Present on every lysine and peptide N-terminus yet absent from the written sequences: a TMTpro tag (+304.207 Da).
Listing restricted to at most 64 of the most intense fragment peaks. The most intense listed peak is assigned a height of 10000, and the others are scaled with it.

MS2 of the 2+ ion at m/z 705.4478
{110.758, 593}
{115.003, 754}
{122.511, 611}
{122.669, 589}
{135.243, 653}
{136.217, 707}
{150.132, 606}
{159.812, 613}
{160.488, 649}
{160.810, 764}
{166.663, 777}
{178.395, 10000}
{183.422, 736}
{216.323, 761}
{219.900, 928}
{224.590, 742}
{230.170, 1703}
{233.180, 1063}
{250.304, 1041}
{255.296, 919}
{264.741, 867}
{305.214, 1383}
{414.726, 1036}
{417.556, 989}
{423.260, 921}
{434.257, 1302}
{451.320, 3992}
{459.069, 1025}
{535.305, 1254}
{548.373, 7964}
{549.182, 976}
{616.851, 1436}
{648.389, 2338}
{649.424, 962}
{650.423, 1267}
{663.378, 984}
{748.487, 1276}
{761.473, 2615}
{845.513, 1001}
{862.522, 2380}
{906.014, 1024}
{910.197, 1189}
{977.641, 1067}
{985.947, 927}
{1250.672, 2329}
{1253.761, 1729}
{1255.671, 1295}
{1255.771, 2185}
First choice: ETLLTPK
P(correct): 0.50
Other possibilities: ETLITPK, probability 0.50
Measured neutral mass: 1408.881 Da
Peak assignments under the best match: [(305.21, "cleaved tag"), (434.26, "b1"), (451.32, "y1"), (535.31, "b2"), (548.37, "y2"), (648.39, "b3"), (649.42, "y3"), (761.47, "b4"), (862.52, "b5")]

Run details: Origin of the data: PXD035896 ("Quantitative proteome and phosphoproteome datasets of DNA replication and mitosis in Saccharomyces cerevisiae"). In terms of species, the sample is from Saccharomyces cerevisiae. The sample: strain: W303; material: cells; genotype: wild type; medium: YEPD (yeast extract, peptone, glucose); method: TMT isobaric labelling. Protein cleavage by trypsin. The spectra were recorded with HCD fragmentation.